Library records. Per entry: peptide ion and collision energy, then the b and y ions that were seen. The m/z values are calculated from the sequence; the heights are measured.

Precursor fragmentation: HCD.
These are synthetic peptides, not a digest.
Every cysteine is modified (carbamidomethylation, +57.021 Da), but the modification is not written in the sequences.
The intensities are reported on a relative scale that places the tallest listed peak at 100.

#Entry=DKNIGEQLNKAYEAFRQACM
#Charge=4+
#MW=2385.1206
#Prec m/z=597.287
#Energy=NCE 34
#mass,height,assignment
150.058,100,y1
244.129,23,b2
310.089,23,y2
329.164,3,b6^2+
358.172,17,b3
393.193,4,b7^2+
471.256,12,b4
528.278,7,b5
606.323,14,b11^2+
626.655,6,b16^3+
657.320,9,b6
665.286,7,y5
669.341,19,b17^3+
687.854,10,b12^2+
693.020,29,b18^3+
746.364,6,b19^3+
752.376,6,b13^2+
785.379,9,b7
812.354,11,y6
861.428,3,b15^2+
883.391,9,y7
898.463,4,b8
1012.506,5,b9

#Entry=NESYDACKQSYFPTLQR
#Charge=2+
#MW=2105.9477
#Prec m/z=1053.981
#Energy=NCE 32
#mass,height,assignment
175.119,22,y1
244.093,30,b2
303.178,11,y2
331.125,11,b3
517.309,3,y4
609.215,10,b5
614.362,100,y5
680.252,5,b6
714.359,5,y11^2+
749.877,17,y12^2+
761.430,46,y6
807.391,9,y13^2+
888.922,13,y14^2+
924.494,25,y7
932.438,31,y15^2+
996.960,8,y16^2+
1011.526,64,y8
1096.436,11,b9
1139.584,54,y9
1183.468,3,b10
1267.679,26,y10
1427.710,19,y11
1498.747,18,y12

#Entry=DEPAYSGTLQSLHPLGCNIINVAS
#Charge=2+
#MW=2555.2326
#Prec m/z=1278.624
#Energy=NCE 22
#mass,height,assignment
390.198,11,y4
413.167,5,b4
503.282,8,y5
576.230,9,b5
663.262,5,b6
821.331,4,b8
934.415,7,b9
947.461,4,y9
970.944,3,b18^2+
991.012,3,y19^2+
1027.486,15,b19^2+
1062.474,9,b10
1072.544,7,y20^2+
1084.028,21,b20^2+
1141.050,29,b21^2+
1156.589,48,y22^2+
1157.598,9,y11
1190.584,100,b22^2+
1226.102,51,b23^2+
1262.590,2,b12
1294.657,4,y12
1399.649,4,b13
1494.773,3,y14

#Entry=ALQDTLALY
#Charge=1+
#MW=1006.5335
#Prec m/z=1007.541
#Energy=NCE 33
#mass,height,assignment
182.081,4,y1
185.128,45,b2
295.165,14,y2
313.187,42,b3
428.214,50,b4
529.262,100,b5
642.346,48,b6
695.361,46,y6
713.383,59,b7

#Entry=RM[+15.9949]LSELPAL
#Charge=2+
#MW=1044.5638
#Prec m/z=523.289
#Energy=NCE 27
#mass,height,assignment
132.102,6,y1
203.139,2,y2
300.192,54,y3
373.697,6,b6^2+
413.276,2,y4
422.223,12,b7^2+
457.742,4,b8^2+
633.302,16,b5
746.387,100,b6
914.476,16,b8

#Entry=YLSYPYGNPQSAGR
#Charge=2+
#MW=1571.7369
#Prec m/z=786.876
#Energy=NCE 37
#mass,height,assignment
175.119,4,y1
232.140,3,y2
277.155,31,b2
303.178,3,y3
364.187,13,b3
365.186,1,y7^2+
390.210,5,y4
518.268,1,y5
523.754,7,y10^2+
615.321,31,y6
729.364,5,y7
786.385,27,y8
949.449,18,y9
1046.501,100,y10
1209.565,7,y11
1296.597,18,y12

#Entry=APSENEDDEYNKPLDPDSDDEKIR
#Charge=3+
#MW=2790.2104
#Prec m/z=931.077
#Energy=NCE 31
#mass,height,assignment
169.097,12,b2
175.119,7,y1
256.129,6,b3
288.203,2,y2
385.172,4,b4
416.298,5,y3
489.230,2,y8^2+
499.215,3,b5
537.757,17,y9^2+
545.341,16,y4
595.270,5,y10^2+
628.257,4,b6
660.367,14,y5
700.339,13,y12^2+
743.284,3,b7
764.386,5,y13^2+
775.394,3,y6
821.408,2,y14^2+
858.311,4,b8
859.363,4,b15^2+
862.427,23,y7
902.939,2,y15^2+
967.461,3,y16^2+
977.453,6,y8
987.354,5,b9
1024.974,3,y17^2+
1074.506,100,y9
1082.487,4,y18^2+
1147.009,2,y19^2+
1150.417,2,b10
1189.533,14,y10
1204.030,4,y20^2+
1264.460,3,b11
1268.552,2,y21^2+
1302.617,5,y11
1312.068,5,y22^2+
1392.555,1,b12
1399.670,38,y12
1527.765,1,y13

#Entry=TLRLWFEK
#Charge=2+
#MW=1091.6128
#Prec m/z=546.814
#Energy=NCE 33
#mass,height,assignment
147.113,100,y1
215.139,8,b2
276.155,30,y2
335.705,9,b5^2+
371.240,22,b3
409.240,7,b6^2+
423.224,21,y3
439.748,2,y6^2+
473.761,4,b7^2+
484.324,11,b4
496.290,3,y7^2+
609.303,7,y4
670.404,65,b5
722.387,5,y5
817.472,85,b6
878.488,10,y6
946.515,91,b7

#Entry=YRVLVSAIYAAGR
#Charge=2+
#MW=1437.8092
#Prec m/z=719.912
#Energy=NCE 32
#mass,height,assignment
175.119,59,y1
232.140,13,y2
303.178,8,y3
320.172,45,b2
374.215,16,y4
395.235,10,b7^2+
419.240,11,b3
451.777,9,b8^2+
533.308,9,b9^2+
537.278,22,y5
631.393,10,b5
638.380,22,y12^2+
650.362,14,y6
721.399,30,y7
789.462,19,b7
808.431,83,y8
902.546,42,b8
907.500,66,y9
1020.584,58,y10
1065.609,29,b9
1119.652,100,y11
1136.646,22,b10
1207.683,15,b11
1264.705,19,b12

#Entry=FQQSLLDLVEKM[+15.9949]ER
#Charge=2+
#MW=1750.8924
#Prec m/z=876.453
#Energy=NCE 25
#mass,height,assignment
175.119,15,y1
276.134,65,b2
404.193,33,b3
451.197,17,y3
491.225,16,b4
579.292,52,y4
604.309,28,b5
674.861,7,y11^2+
708.334,50,y5
717.393,23,b6
738.890,100,y12^2+
802.919,15,y13^2+
807.403,40,y6
832.420,47,b7
920.487,80,y7
945.504,14,b8
1035.514,79,y8
1044.572,16,b9
1148.598,88,y9
1173.615,14,b10
1261.682,24,y10
1348.714,32,y11
1476.773,25,y12
1577.788,6,b13

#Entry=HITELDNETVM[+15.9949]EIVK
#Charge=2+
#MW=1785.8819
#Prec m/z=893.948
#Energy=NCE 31
#mass,height,assignment
147.113,15,y1
246.181,15,y2
251.150,100,b2
352.198,12,b3
359.265,6,y3
481.241,16,b4
488.308,6,y4
527.246,3,b9^2+
576.780,4,b10^2+
594.325,10,b5
635.343,12,y5
650.298,5,b11^2+
709.352,15,b6
734.412,3,y6
823.394,3,b7
825.419,2,y14^2+
835.459,7,y7
952.437,11,b8
964.502,3,y8
1053.485,9,b9
1078.545,13,y9
1152.553,15,b10
1193.572,12,y10
1299.589,3,b11
1306.656,8,y11
1428.631,8,b12
1435.698,8,y12
1536.746,44,y13
1541.715,5,b13
1649.830,5,y14

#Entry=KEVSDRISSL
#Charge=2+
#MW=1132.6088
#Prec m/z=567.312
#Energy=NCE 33
#mass,height,assignment
132.102,3,y1
219.134,5,y2
258.145,6,b2
306.166,2,y3
357.213,6,b3
358.190,2,b6^2+
444.245,1,b4
458.248,5,b8^2+
501.764,4,b9^2+
575.351,11,y5
690.378,6,y6
715.373,3,b6
777.410,49,y7
828.457,2,b7
876.479,100,y8
915.489,2,b8
1002.521,1,b9
1005.521,87,y9

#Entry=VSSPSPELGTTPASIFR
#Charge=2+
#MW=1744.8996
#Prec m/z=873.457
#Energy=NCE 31
#mass,height,assignment
175.119,18,y1
187.108,5,b2
322.187,10,y2
435.271,4,y3
458.225,5,b5
522.303,5,y4
555.277,3,b6
644.848,64,y12^2+
684.320,6,b7
688.364,8,y13^2+
690.393,61,y6
736.891,22,y14^2+
780.407,12,y15^2+
791.441,23,y7
797.404,4,b8
854.425,2,b9
892.489,27,y8
949.510,100,y9
1062.594,52,y10
1191.637,13,y11
1288.690,75,y12
1375.722,16,y13
1472.774,12,y14

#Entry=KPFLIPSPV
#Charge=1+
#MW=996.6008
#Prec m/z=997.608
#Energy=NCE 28
#mass,height,assignment
215.139,5,y2
226.155,3,b2
373.223,4,b3
399.224,9,y4
486.307,9,b4
512.308,3,y5
599.392,100,b5
696.444,3,b6
783.476,9,b7
869.513,2,y8